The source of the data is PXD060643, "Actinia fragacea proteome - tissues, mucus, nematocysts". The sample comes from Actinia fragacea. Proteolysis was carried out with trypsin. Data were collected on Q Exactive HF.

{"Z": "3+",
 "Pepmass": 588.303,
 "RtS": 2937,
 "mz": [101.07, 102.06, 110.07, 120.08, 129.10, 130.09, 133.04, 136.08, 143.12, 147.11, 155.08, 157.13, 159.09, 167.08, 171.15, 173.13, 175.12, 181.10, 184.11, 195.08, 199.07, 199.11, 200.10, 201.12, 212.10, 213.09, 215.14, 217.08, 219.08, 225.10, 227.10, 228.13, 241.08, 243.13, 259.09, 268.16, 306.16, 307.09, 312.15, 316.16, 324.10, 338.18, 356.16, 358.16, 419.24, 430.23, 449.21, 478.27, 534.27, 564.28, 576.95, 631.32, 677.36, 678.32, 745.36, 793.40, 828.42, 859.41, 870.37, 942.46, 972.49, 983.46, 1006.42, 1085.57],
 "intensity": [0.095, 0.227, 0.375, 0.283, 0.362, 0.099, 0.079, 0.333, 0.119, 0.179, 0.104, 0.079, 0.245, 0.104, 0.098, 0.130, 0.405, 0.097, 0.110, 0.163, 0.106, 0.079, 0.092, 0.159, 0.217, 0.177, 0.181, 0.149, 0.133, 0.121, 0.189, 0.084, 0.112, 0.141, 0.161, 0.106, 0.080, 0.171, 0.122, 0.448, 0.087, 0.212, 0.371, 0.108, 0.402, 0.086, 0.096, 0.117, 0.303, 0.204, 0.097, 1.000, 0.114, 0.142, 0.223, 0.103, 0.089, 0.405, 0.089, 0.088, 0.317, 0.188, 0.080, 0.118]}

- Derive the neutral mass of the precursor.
  1761.887 Da, found by subtracting 1.00728 from the m/z and multiplying the difference by 3.

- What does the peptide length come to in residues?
  Residue count: 15.

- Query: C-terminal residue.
  It is arginine (R).

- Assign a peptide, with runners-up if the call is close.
  NPEISHILNNPDLMR 0.99

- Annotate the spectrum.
  102.06,imm. E
110.07,imm. H
173.13,internal-IS-CO
175.12,y1
184.11,a2
195.08,b2-NH3
199.11,internal-PE-CO
201.12,internal-IS
212.10,b2
213.09,internal-PD
215.14,internal-EI-CO
225.10,internal-SH
227.10,internal-PE
228.13,internal-LN
243.13,internal-EI
306.16,y2
316.16,y5(2+)
338.18,internal-ISH
419.24,y3
534.27,y4
564.28,internal-PEISH
631.32,y5
677.36,internal-PEISHI
678.32,b6
745.36,y6
859.41,y7
972.49,y8
1085.57,y9

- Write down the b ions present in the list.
  b2 and b6.

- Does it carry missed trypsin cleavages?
  None.

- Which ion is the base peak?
  The signal at m/z 631.32 corresponds to y5, namely the last 5 residues (PDLMR), charge 1+.

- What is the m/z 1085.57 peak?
  The ion y9 gives the peak at m/z 1085.57; it corresponds to the last 9 residues (ILNNPDLMR), charge 1+.